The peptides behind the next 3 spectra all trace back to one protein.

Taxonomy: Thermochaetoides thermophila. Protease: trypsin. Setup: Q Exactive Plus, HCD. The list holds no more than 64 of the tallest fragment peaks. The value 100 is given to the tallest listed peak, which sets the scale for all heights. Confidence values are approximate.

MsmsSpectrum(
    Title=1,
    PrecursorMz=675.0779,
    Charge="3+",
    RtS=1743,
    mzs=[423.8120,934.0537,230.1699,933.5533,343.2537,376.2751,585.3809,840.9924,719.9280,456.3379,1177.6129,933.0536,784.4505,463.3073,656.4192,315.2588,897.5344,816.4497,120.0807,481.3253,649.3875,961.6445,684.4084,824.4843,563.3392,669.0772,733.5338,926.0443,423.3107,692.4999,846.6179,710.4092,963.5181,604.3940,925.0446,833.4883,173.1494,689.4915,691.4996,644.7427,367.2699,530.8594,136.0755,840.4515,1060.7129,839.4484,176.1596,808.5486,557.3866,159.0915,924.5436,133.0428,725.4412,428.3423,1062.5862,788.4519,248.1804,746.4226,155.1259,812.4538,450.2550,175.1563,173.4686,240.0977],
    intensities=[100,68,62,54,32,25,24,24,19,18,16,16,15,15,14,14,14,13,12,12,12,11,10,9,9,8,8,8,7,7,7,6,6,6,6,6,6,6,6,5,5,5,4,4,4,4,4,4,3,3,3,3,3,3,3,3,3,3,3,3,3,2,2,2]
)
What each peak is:
376.2751 → y1 +K[TMT6plex]
733.5338 → y2 +K[TMT6plex]
367.2699 → y2++
846.6179 → y3 +L
423.8120 → y3++
961.6445 → y4 +D
481.3253 → y4++
1060.7129 → y5 +V
530.8594 → y5++
604.3940 → y6++ +F
684.4084 → y7++ +C[Carbamidomethyl]
719.9280 → y8++ +A
784.4505 → y9++ +E
840.9924 → y10++ +L
343.2537 → b1 +[TMT6plex]-L
456.3379 → b2 +L
585.3809 → b3 +E
656.4192 → b4 +A
816.4497 → b5 +C[Carbamidomethyl]
963.5181 → b6 +F
1062.5862 → b7 +V
1177.6129 → b8 +D
824.4843 → b10++ +LK[TMT6plex]
315.2588 → a1
428.3423 → a2
557.3866 → a3
788.4519 → a5
669.0772 → prec-H2O+++
120.0807 → Imm-F
133.0428 → Imm-C(cam)
230.1699 → cleaved tag
Sequences that fit:
* [TMT6plex]-LLEAC[Carbamidomethyl]FVDLK[TMT6plex]K[TMT6plex]: secure

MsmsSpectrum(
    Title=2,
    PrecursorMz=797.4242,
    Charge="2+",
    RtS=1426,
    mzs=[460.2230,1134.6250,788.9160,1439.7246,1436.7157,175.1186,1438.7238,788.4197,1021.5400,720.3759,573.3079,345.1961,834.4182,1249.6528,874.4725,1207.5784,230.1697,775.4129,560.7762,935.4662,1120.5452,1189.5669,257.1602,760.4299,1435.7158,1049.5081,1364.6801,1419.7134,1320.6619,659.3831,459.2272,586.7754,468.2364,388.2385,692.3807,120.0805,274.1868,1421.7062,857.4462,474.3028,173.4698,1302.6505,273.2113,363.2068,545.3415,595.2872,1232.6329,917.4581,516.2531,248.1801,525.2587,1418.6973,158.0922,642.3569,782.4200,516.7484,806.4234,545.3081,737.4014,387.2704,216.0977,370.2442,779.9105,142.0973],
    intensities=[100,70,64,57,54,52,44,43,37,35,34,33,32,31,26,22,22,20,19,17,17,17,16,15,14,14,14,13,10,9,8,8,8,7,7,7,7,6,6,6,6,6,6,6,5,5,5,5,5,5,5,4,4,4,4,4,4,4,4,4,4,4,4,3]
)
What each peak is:
175.1186 → y1 +R
274.1868 → y2 +V
387.2704 → y3 +I
474.3028 → y4 +S
545.3415 → y5 +A
659.3831 → y6 +N
760.4299 → y7 +T
874.4725 → y8 +N
1021.5400 → y9 +F
1134.6250 → y10 +L
1249.6528 → y11 +D
345.1961 → b1 +[TMT6plex]-D
460.2230 → b2 +D
573.3079 → b3 +L
720.3759 → b4 +F
834.4182 → b5 +N
935.4662 → b6 +T
1049.5081 → b7 +N
1120.5452 → b8 +A
1207.5784 → b9 +S
1320.6619 → b10 +I
158.0922 → y1-NH3
257.1602 → y2-NH3
370.2442 → y3-NH3
642.3569 → y6-NH3
857.4462 → y8-NH3
1232.6329 → y11-NH3
917.4581 → b6-H2O
1189.5669 → b9-H2O
1302.6505 → b10-H2O
545.3081 → a3
692.3807 → a4
806.4234 → a5
788.4197 → prec-H2O++
788.9160 → prec-NH3++
216.0977 → internal NT
120.0805 → Imm-F
230.1697 → cleaved tag
Sequences that fit:
* [TMT6plex]-DDLFNTNASIVR: secure

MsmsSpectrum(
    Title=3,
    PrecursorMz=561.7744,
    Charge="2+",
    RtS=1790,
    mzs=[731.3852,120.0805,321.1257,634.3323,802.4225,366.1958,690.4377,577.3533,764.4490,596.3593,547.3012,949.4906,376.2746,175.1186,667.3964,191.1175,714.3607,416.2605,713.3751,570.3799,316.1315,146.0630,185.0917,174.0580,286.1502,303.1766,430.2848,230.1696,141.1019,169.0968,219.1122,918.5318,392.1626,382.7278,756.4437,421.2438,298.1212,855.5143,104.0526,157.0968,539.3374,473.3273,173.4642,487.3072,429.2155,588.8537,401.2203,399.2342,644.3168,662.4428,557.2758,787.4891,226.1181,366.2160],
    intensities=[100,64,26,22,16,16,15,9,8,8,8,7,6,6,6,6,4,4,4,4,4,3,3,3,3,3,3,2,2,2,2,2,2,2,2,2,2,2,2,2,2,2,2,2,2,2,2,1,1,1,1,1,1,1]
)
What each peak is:
175.1186 → y1 +R
303.1766 → y2 +Q
416.2605 → y3 +I
547.3012 → y4 +M
634.3323 → y5 +S
731.3852 → y6 +P
366.1958 → y6++
802.4225 → y7 +A
949.4906 → y8 +F
174.0580 → b1 +[Acetyl]-M
321.1257 → b2 +F
392.1626 → b3 +A
286.1502 → y2-NH3
399.2342 → y3-NH3
713.3751 → y6-H2O
714.3607 → y6-NH3
146.0630 → a1
141.1019 → internal AP-CO
157.0968 → internal PS-CO
169.0968 → internal AP
185.0917 → internal PS
191.1175 → internal FA-CO
219.1122 → internal FA
298.1212 → internal PSM-H2O
316.1315 → internal PSM
429.2155 → internal PSMI
557.2758 → internal PSMIQ
104.0526 → Imm-M
120.0805 → Imm-F
Sequences that fit:
* [Acetyl]-MFAPSMIQR: secure
Further peaks fit a co-eluting peptide: [TMT6plex]-TVFLPMPAGYK[TMT6plex]/3 at m/z 561.33, with y1 376.2746, b2 430.2848, y2 539.3374, b3 577.3533, y3 596.3593, y4 667.3964, b4 690.4377, y5 764.4490, b5 787.4891, b6 918.5318

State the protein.
Malate dehydrogenase (CTHT_0032190, G0S4Z3, Chaetomium thermophilum).

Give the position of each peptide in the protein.
MFAPSMIQR (1-9), DDLFNTNASIVR (107-118), LLEACFVDLKK (311-321).

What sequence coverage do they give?
32 of 336 amino acid residues (10%).